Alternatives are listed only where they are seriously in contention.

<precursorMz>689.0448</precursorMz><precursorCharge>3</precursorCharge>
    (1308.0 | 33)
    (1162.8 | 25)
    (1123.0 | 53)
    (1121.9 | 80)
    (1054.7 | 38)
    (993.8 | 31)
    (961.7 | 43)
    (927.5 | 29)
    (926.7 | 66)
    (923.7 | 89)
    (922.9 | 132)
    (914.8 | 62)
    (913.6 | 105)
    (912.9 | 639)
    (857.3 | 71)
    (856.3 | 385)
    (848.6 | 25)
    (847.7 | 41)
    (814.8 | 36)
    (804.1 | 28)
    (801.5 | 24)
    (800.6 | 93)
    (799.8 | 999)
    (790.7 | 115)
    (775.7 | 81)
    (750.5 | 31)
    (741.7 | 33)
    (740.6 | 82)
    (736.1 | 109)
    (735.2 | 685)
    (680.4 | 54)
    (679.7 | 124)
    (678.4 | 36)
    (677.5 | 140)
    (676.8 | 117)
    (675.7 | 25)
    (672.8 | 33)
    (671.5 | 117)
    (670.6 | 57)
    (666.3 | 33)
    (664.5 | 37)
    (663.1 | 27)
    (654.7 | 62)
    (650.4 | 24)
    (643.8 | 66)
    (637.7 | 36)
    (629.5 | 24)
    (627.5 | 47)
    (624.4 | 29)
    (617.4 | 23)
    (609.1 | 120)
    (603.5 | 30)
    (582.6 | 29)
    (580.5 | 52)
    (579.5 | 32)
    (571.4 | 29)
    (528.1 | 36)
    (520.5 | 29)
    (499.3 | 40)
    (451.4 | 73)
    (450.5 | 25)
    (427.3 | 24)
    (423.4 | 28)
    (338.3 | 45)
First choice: QILIEPVFAQWIQSAHGK
Confidence: confident
Calculated mass: 2064.1156 Da; Bond coverage: 8 of 17; Residues whose order the peaks leave open: Q1-I2, P6-A9, Q10-W11, S14-K18
Assigned peaks:
499.3  y5
627.5  y6
740.6  y7
1054.7  y9
735.2  y13^2+
799.8  y14^2+
856.3  y15^2+
912.9  y16^2+
609.1  y16^3+ or y6-18
677.5  y12-18^2+ or b6-17
790.7  y14-18^2+ or y14-17^2+
922.9  b16-18^2+ or b16-17^2+
741.7  y7 isotope

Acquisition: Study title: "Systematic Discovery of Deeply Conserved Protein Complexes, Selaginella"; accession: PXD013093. organism=Selaginella moellendorffii. Proteins were proteolysed with trypsin. These spectra were measured on Orbitrap Fusion Lumos. Fragments were measured at unit resolution, so match them within 0.5 m/z.